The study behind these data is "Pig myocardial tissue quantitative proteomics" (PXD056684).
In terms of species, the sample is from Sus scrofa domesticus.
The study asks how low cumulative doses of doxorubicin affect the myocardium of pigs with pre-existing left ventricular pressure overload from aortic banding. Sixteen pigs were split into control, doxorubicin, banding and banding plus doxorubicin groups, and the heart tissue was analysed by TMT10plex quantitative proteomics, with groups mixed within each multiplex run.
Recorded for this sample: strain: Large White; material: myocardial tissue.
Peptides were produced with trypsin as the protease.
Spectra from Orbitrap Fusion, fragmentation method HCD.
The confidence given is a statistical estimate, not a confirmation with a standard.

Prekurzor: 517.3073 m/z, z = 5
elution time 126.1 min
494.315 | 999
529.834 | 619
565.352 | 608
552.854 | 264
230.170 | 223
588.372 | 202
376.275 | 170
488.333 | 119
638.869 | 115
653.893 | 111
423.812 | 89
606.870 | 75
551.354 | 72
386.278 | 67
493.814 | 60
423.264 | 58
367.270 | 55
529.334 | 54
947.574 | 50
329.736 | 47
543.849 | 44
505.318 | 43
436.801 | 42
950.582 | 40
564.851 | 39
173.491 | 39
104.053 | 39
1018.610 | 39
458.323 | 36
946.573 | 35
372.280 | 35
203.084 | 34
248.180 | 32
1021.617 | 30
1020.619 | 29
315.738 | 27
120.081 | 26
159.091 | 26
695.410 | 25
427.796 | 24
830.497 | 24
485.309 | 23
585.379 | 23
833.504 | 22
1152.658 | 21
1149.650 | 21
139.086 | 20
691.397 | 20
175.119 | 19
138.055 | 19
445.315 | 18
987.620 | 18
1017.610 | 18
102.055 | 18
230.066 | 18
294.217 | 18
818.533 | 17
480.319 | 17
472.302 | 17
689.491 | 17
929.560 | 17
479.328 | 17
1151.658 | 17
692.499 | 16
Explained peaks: 376.275 (y1); 367.270 (y2++); 423.812 (y3++); 488.333 (y4++); 552.854 (y5++); 588.372 (y6++); 653.893 (y7++); 294.217 (b1++); 329.736 (b2++); 386.278 (b3++); 436.801 (b4++); 987.620 (b5); 494.315 (b5++); 529.834 (b6++); 565.352 (b7++); 638.869 (b8++); 479.328 (y4-H2O++); 543.849 (y5-H2O++); 427.796 (b4-H2O++); 485.309 (b5-H2O++); 203.084 (internal MA); 102.055 (imm(E)); 104.053 (imm(M)); 230.170 (whole tag)
Proposed peptide: [TMT6plex]-K[TMT6plex]AITDAAM[Oxidation]MAEELK[TMT6plex]K[TMT6plex]
Est. probability: 98%
Modified residues: a TMT 6/10/11-plex tag on the N-terminus, a TMT 6/10/11-plex tag on K1, oxidation on M8, a TMT 6/10/11-plex tag on K14 and a TMT 6/10/11-plex tag on K15; Chemical formula: C102[13C]16H204N22[15N]4O32S2; Precursor mass error: +0.3 ppm; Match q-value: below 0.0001; Observed mass: 2581.500 Da